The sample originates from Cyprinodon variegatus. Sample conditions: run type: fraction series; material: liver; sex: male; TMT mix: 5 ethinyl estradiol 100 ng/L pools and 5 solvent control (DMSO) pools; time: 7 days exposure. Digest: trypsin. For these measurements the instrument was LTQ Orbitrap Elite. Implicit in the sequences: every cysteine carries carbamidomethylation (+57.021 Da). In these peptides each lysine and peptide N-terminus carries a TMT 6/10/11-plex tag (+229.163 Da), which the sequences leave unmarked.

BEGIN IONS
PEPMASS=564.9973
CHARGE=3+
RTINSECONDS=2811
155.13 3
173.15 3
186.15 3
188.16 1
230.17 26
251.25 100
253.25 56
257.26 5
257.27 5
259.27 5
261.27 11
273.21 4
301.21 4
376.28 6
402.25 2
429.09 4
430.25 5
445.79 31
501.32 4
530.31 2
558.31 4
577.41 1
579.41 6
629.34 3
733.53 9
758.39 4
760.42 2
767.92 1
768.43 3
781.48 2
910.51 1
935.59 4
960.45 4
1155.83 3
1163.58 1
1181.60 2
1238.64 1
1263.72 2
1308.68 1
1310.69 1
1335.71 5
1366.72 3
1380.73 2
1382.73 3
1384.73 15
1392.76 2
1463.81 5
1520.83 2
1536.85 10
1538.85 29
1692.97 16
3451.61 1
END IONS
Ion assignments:
376.28 → y(1)
733.53 → y(2)
935.59 → y(4)
1263.72 → y(7)
1392.76 → y(8)
301.21 → b(1)
430.25 → b(2)
558.31 → b(3)
629.34 → b(4)
758.39 → b(5)
960.45 → b(7)
273.21 → a(1)
402.25 → a(2)
530.31 → a(3)
1692.97 → precursor
230.17 → whole tag
Leading candidate: AEQAESDKK
Assignment confidence: 90%
Modifications: only the fixed ones
Elemental formula: C64[13C]12H128N15[15N]3O24
Intensity explained: 22%
Bond coverage: 7 of 8
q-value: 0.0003
Precursor neutral mass: 1691.970 Da
Order not fixed by the main ion series: S6-D7